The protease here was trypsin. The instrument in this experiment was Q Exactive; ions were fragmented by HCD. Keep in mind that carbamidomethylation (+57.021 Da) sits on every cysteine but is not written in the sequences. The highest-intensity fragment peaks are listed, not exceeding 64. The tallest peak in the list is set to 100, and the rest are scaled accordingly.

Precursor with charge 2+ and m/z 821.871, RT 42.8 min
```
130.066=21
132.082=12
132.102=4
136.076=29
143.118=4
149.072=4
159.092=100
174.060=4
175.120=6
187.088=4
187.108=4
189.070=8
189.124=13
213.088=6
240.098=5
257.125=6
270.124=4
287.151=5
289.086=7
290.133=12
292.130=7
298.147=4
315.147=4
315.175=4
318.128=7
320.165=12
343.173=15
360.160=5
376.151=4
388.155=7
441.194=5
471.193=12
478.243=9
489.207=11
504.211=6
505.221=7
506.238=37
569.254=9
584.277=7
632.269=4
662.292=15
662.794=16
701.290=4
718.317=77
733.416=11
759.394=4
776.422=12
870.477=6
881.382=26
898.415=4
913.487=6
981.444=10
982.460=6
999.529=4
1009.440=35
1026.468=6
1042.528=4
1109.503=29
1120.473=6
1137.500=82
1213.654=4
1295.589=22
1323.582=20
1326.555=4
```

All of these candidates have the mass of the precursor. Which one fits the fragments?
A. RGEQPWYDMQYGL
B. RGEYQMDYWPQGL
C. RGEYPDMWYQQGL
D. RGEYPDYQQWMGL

Option D. How many b and y ions match? 3 for A, 7 for B, 7 for C and 14 for D.

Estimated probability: 0.99
Peak labels:
132.10,y1 +L
189.12,y2 +G
320.17,y3 +M
343.17,b3 +RGE
506.24,b4 +Y
718.32,b6 +PD
881.38,b7 +Y
441.19,b7++
1009.44,b8 +Q
505.22,b8++
1137.50,b9 +Q
569.25,b9++
1323.58,b10 +W
662.29,b10++
489.21,b4-NH3
701.29,b6-NH3
1120.47,b9-NH3
315.18,a3
478.24,a4
981.44,a8
1109.50,a9
1295.59,a10
189.07,internal-MG
213.09,internal-PD
257.13,internal-QQ
287.15,internal-QW-CO
290.13,internal-WM-CO
292.13,internal-YQ
315.15,internal-QW
318.13,internal-WM
376.15,internal-YPD
504.21,internal-PDYQ
632.27,internal-PDYQQ
136.08,imm. Y
159.09,imm. W
662.79,b10++ 13C